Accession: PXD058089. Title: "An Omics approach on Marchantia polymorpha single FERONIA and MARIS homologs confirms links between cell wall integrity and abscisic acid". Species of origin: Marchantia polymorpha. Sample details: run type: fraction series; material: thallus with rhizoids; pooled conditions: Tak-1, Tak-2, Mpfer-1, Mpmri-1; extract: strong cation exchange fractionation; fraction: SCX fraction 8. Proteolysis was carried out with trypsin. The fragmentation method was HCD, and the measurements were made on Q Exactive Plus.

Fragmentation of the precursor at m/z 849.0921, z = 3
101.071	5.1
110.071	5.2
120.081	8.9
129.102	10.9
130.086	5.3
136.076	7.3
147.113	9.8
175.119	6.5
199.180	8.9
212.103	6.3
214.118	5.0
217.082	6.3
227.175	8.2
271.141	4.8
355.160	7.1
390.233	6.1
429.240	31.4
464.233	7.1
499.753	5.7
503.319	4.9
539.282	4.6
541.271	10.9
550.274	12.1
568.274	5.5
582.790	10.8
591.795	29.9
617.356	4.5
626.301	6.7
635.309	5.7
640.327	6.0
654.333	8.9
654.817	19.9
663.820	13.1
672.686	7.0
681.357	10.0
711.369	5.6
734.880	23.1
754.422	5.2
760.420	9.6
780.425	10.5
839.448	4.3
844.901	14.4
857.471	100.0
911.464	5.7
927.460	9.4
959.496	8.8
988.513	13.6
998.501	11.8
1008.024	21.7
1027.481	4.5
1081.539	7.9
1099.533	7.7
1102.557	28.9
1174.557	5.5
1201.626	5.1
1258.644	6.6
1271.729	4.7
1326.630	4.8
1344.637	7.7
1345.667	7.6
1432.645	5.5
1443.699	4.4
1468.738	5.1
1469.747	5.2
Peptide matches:
1) SEITHIVM(ox)ATTSGVNMPGAELATAK | 0.99
Chemical formula: C107H181N29O38S2
Calculated mass: 2544.2564 Da
Error: -0.7 ppm
Explained intensity: 65%
Cleavages seen: 17 of 24
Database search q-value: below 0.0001
Source protein: Chalcone synthase (AXG93_2121s1030, A0A176WB84)
Residues: 138-162
Measured neutral mass: 2544.254 Da
Marked peaks: 147.113 y1; 390.233 y4; 503.319 y5; 760.420 y8; 857.471 y9; 429.240 y9(2+); 988.513 y10; 1102.557 y11; 1201.626 y12; 1258.644 y13; 1345.667 y14; 217.082 b2; 568.274 b5; 681.357 b6; 780.425 b7; 927.460 b8; 464.233 b8(2+); 998.501 b9; 499.753 b9(2+); 550.274 b10(2+); 1344.637 b13; 844.901 b16(2+); 129.102 y1-H2O; 130.086 y1-NH3; 1081.539 b10-H2O; 541.271 b10-H2O(2+); 591.795 b11-H2O(2+); 635.309 b12-H2O(2+); 1326.630 b13-H2O; 663.820 b13-H2O(2+); 214.118 internal VN; 271.141 internal GVN; 355.160 internal PGAE; 539.282 internal PGAELA; 110.071 immonium H